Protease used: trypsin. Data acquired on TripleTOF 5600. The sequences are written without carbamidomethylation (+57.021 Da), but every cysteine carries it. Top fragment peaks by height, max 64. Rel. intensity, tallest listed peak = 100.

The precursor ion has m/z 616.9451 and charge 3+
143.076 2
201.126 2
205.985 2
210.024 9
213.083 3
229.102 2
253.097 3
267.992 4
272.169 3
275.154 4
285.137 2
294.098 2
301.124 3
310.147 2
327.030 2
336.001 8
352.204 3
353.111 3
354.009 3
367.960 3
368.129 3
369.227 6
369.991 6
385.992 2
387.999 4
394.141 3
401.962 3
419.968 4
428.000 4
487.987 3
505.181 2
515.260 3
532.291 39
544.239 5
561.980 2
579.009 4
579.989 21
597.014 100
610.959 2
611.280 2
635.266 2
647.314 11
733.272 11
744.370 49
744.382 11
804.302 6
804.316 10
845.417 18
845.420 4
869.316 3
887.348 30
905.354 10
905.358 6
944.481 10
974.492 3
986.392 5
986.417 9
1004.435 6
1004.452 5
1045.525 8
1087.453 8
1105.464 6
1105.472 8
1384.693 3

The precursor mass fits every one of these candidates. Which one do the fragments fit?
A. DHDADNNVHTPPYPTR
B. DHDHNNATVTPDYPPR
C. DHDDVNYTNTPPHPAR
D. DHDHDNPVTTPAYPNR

Which one? B, DHDHNNATVTPDYPPR. Matched b and y ions stand at 1 for A, 15 for B, 1 for C and 2 for D.

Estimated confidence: almost certain, 99%
Identified fragments: 201.126 internal TV; 253.097 b2; 272.169 y2; 352.204 y3-17; 369.227 y3; 394.141 b7-17^2; 505.181 b4; 515.260 y4-17; 532.291 y4; 544.239 b10-18^2; 611.280 precursor-17^3; 647.314 y5; 733.272 b6; 744.370 y6; 804.302 b7; 845.417 y7; 887.348 b8-18; 905.354 b8; 944.481 y8; 986.417 b9-18; 1004.435 b9; 1045.525 y9; 1087.453 b10-18; 1105.464 b10